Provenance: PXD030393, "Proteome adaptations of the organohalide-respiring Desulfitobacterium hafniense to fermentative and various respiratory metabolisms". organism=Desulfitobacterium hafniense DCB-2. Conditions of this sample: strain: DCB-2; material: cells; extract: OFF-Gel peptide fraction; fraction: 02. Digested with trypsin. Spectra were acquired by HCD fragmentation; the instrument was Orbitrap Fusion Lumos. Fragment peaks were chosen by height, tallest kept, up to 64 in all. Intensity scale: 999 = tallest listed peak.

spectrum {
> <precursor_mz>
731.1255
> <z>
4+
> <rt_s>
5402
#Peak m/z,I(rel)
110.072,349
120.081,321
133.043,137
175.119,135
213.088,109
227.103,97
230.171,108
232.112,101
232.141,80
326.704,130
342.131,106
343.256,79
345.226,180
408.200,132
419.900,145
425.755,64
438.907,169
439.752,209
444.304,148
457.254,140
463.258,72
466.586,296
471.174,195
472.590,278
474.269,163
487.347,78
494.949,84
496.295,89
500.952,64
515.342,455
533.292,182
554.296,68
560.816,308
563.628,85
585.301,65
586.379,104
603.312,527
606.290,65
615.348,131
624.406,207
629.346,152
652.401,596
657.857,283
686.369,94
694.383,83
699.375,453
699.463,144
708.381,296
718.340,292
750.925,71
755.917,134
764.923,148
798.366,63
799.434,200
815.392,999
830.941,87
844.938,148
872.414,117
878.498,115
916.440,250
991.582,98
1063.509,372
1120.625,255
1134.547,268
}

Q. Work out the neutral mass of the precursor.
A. The neutral mass is 2920.473 Da, from (m/z − 1.00728) × 4.

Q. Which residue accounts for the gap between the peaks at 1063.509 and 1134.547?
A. With a residue mass of 71.037, alanine (A) matches the gap of 71.038.

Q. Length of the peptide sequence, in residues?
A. Residue count: 24.

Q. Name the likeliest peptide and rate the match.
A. [+229.1629]-LTAHPEIEHGTIC[+57.0215]VAFTPDEEIGR
Conf.: 99%

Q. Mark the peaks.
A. 815.39 -> y7; 652.40 -> b4; 603.31 -> y5; 515.34 -> b3; 699.38 -> b11-H2O++; 1063.51 -> y9; 110.07 -> Imm-H; 120.08 -> Imm-F; 560.82 -> b8++; 708.38 -> b11++; 718.34 -> y6; 657.86 -> b10++; 472.59 -> b11+++; 1134.55 -> y10; 1120.63 -> b8; 916.44 -> y8; 439.75 -> b6++; 624.41 -> a4; 471.17 -> int. PDEE; 345.23 -> y3; 438.91 -> b10+++; 474.27 -> y4; 629.35 -> b9++; 444.30 -> b2; 764.92 -> b12++; 844.94 -> b13++; 419.90 -> b9+++; 133.04 -> Imm-C(cam); 175.12 -> y1; 755.92 -> b12-H2O++; 408.20 -> y7++; 326.70 -> b4++; 878.50 -> b6; 213.09 -> int. PD; 230.17 -> cleaved tag; 342.13 -> int. PDE; 991.58 -> b7; 227.10 -> int. PE; 496.30 -> b7++; 563.63 -> b13+++; 232.14 -> y2; 343.26 -> b1; 487.35 -> a3; 585.30 -> y5-H2O; 606.29 -> int. PEIEH; 798.37 -> y7-NH3

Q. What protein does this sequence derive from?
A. Peptidase T (pepT, B8G1J0), residues 155 to 178.

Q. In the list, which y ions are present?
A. y1, y2, y3, y4, y5, y6, y7, y8, y9 and y10.